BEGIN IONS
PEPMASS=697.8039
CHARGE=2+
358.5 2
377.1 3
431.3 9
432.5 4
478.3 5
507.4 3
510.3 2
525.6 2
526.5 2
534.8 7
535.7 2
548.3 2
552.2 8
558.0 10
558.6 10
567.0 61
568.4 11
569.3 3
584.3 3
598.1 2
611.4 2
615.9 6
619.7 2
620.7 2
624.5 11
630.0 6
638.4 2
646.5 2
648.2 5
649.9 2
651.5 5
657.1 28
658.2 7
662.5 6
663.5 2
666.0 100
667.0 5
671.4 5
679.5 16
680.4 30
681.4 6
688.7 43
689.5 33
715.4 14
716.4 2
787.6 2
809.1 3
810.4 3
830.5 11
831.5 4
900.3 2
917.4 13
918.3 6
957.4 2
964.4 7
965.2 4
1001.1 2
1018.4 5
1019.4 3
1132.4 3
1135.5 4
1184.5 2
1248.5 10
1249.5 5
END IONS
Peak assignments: 431.3: y4 | 568.4: y5 | 715.4: y6 | 830.5: y7 | 917.4: y8 | 567.0: y10^2 | 624.5: y11^2 | 377.1: b3 | 478.3: b4 | 680.4: b6 | 964.4: b8 | 1135.5: b10 | 1248.5: b11 | 558.0: y10-H2O^2 | 548.3: b5-NH3 | 810.4: b7-NH3 | 688.7: precursor-H2O^2 | 569.3: y5 13C | 681.4: b6 13C | 716.4: y6 13C | 831.5: y7 13C | 918.3: y8 13C | 965.2: b8 13C | 1249.5: b11 13C
Candidates:
1) FDNTSDM[+15.9949]HGNIK 99%
Elemental formula: C57H87N17O22S
Calculated mass: 1393.5932 Da
Mass error: +0.0 ppm
Measured neutral mass: 1393.593 Da

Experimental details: Organisms in this study: Bathymodiolus thermophilus and Bathymodiolus azoricus. Experimental condition: material: gill tissue. The proteins underwent trypsin digestion. MS2 resolution: low (0.5 m/z tolerance).